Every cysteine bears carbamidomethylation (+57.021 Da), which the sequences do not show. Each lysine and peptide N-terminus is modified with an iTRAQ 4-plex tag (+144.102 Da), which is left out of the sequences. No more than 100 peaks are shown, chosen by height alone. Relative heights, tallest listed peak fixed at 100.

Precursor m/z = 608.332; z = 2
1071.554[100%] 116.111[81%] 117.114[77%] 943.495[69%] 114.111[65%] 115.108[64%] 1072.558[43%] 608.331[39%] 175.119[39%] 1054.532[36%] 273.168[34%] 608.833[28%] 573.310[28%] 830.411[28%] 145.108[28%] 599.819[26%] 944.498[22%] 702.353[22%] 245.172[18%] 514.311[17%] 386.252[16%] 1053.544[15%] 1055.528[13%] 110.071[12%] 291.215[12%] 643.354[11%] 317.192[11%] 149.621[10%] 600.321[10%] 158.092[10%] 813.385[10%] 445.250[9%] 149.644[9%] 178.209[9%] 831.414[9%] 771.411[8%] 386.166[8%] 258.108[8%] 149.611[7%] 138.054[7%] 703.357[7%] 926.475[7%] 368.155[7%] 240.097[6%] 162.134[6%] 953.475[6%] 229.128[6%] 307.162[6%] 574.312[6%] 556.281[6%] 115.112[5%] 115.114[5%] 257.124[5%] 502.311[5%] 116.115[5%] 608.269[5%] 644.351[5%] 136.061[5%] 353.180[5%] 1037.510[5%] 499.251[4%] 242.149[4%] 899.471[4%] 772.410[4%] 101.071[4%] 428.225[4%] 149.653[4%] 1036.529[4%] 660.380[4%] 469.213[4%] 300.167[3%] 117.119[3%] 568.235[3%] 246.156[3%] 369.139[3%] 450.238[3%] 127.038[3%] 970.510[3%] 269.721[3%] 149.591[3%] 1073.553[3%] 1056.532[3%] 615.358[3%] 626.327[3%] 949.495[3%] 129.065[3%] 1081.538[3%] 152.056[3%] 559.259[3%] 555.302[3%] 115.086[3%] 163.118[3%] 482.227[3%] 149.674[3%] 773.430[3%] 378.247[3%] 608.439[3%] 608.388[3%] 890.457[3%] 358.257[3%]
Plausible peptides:
- QLQEQQAAR | 99%
Monoisotopic mass: 1214.6489 Da | Intensity explained: 70% | Bonds covered: 8 of 8 | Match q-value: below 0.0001 | From protein: RIB43A-like with coiled-coils protein 1 (Ribc1, Q9D0B8) | Position in protein: 167-175 | Species: Mus musculus | Neutral mass: 1214.649 Da
Fragment annotation:
tag reporter 116.111
tag reporter 117.114
y8 943.495
tag reporter 114.111
tag reporter 115.108
precursor++ 608.331
y1 175.119
b1 273.168
precursor++ M+1 608.833
y5 573.310
y7 830.411
tag ion 145.108
precursor-NH3++ 599.819
y8 M+1 944.498
y6 702.353
a1 245.172
b3 514.311
b2 386.252
b4 643.354
y3 317.192
precursor-NH3++ M+1 600.321
y1-NH3 158.092
y7-NH3 813.385
y4 445.250
y7 M+1 831.414
b5 771.411
int(QEQ) 386.166
int(QE) 258.108
y6 M+1 703.357
y8-NH3 926.475
int(QEQ-H2O) 368.155
int(QE-H2O) 240.097
b7-NH3 953.475
y2-NH3 229.128
y5 M+1 574.312
y5-NH3 556.281
tag reporter 115.112
tag reporter 115.114
int(QQ) 257.124
tag reporter 116.115
int(LQEQ) 499.251
int(LQ) 242.149
b6 899.471
b5 M+1 772.410
imm Q 101.071
y4-NH3 428.225
y3-NH3 300.167
tag reporter 117.119
y2 246.156
b7 970.510
a4 615.358
b4-NH3 626.327
a2 358.257

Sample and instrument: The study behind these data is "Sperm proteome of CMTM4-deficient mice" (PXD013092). Organism(s): Mus musculus. Recorded for this sample: material: sperm; itraq mix: Cmtm4 knockout and wild type. Digestion of the proteins employed trypsin. The instrument in this experiment was Q Exactive.